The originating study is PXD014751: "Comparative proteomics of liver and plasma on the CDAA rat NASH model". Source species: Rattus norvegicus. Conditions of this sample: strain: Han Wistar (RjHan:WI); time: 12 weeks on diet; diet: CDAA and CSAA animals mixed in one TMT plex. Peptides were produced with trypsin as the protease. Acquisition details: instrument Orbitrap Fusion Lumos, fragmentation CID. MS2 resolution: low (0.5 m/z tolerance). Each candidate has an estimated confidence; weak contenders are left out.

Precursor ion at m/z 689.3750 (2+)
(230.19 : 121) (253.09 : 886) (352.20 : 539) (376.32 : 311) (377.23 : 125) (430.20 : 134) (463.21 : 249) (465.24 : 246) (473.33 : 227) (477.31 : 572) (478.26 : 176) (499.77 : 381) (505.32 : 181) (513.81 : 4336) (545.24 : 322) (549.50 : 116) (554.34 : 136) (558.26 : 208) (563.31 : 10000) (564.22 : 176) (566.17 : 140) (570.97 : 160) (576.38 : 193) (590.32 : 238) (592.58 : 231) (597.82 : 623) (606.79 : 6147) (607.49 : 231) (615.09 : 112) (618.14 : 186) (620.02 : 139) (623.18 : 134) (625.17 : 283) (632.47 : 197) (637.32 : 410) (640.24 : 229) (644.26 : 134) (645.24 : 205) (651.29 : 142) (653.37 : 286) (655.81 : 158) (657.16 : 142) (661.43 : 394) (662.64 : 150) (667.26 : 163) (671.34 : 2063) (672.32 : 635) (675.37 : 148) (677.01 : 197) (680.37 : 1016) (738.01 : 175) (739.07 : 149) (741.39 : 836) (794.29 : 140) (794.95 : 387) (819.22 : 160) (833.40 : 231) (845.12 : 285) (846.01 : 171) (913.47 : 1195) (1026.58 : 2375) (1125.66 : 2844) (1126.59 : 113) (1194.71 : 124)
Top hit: [+229.1629]-VTDPVGDIVSF
Confidence in the match: very high, 99%
Mods: a TMT 6/10/11-plex tag on the N-terminus
Calculated mass: 1376.7390 Da
Precursor error: -2.6 ppm
Explained intensity: 25%
Bonds covered: 5 of 10
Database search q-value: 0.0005
Cleavage: one end was not made by the enzyme
Stretches of unproven order: V1-D3, P4-V5, G6-D7, S10-F11
Matched peaks:
- 1125.66: b9
- 1026.58: b8
- 913.47: b7
- 680.37: prec-H2O(2+)
- 253.09: y2
- 741.39: b5
- 352.20: y3
- 637.32: y6
- 545.24: b3
- 465.24: y4
- 833.40: y8
- 1126.59: b9+i